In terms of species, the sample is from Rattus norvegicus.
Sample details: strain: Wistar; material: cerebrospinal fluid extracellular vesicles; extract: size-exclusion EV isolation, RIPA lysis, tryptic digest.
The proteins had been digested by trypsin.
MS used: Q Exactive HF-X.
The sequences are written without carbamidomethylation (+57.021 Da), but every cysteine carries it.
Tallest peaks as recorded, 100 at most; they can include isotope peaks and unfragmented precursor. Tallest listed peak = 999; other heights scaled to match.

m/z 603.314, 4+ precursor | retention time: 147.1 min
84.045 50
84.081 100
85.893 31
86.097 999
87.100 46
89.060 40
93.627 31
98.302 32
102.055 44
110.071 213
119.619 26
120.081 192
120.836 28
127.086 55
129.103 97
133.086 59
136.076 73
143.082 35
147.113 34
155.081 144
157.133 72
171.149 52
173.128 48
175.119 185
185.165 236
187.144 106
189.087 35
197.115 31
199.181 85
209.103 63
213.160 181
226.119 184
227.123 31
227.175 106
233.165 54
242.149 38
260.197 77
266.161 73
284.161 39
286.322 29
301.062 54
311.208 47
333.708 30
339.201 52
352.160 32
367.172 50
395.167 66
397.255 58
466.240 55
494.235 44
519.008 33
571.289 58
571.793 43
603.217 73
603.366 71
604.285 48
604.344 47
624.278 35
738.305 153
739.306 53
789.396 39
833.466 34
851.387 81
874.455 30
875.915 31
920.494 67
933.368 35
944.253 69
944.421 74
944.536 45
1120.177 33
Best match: AADHVEDLPGALSTLSDLHAHKL
Est. probability: 0.90
PTMs: none; Molecular formula: C105H168N30O35; Backbone bonds with an ion: 9 of 22; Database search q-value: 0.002; Peptide ends: one end was not made by the enzyme
Assigned peaks:
* 84.05 = imm(E-H2O)
* 84.08 = imm(K-NH3)
* 86.10 = imm(L/I)
* 87.10 = imm(L/I) iso1
* 102.06 = imm(E)
* 110.07 = imm(H)
* 143.08 = b2
* 226.12 = int PGA
* 227.12 = int PGA iso1
* 242.15 = int GAL
* 260.20 = y2
* 339.20 = int LPGA
* 352.16 = int DHV
* 367.17 = a4
* 395.17 = b4
* 397.26 = y3
* 466.24 = a5
* 494.24 = b5
* 738.31 = b7
* 739.31 = b7 iso1
* 789.40 = b16^2
* 833.47 = y7
* 851.39 = b8
* 920.49 = y8